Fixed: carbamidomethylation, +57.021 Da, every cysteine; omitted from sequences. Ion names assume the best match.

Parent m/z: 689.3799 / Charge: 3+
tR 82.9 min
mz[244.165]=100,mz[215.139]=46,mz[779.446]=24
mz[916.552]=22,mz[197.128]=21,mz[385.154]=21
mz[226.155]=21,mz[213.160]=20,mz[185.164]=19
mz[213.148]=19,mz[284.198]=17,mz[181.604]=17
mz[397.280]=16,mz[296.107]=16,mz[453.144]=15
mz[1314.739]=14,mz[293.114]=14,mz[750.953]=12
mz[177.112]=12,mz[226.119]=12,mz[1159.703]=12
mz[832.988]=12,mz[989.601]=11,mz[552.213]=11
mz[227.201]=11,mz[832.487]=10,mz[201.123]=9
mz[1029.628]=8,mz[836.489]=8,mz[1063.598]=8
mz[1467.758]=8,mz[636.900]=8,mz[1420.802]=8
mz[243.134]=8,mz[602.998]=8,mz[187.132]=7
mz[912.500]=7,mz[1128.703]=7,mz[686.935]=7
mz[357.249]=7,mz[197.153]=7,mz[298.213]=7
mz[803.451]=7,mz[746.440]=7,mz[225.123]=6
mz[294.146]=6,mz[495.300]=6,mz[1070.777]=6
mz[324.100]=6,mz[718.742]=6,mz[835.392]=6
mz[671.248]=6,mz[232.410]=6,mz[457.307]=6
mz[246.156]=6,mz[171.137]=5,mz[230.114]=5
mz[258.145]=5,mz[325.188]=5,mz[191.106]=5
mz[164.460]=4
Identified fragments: 244.165 y2, 357.249 y3, 989.601 y8, 495.300 y8^2, 1159.703 y10, 636.900 y11^2, 750.953 y13^2, 832.487 y14^2, 912.500 y15^2, 243.134 b2, 226.155 y2-H2O, 225.123 b2-H2O, 385.154 b3-H2O, 215.139 a2, 284.198 int. LGL, 397.280 int. LGLL, 453.144 int. CYE, 552.213 int. CYEV, 832.988 y14^2 M+1
Suggested sequence: EICYEVLGLLDKYLIPK
Chance of being right: 99%
PTMs: only the fixed ones; Theoretical neutral mass: 2065.1170 Da; Intensity explained: 46%; Bonds covered: 8 of 16; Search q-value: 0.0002; Precursor neutral mass: 2065.118 Da; Stretches of unproven order: E1-I2, E5-V6, G8-L9, L10-L14, P16-K17

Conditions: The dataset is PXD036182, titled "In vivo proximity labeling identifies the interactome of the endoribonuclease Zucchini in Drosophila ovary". The sample is from Drosophila melanogaster. Conditions of this sample: material: ovary; extract: streptavidin-enriched biotinylated peptides. The proteins had been digested by trypsin. Measured on Orbitrap Eclipse (HCD).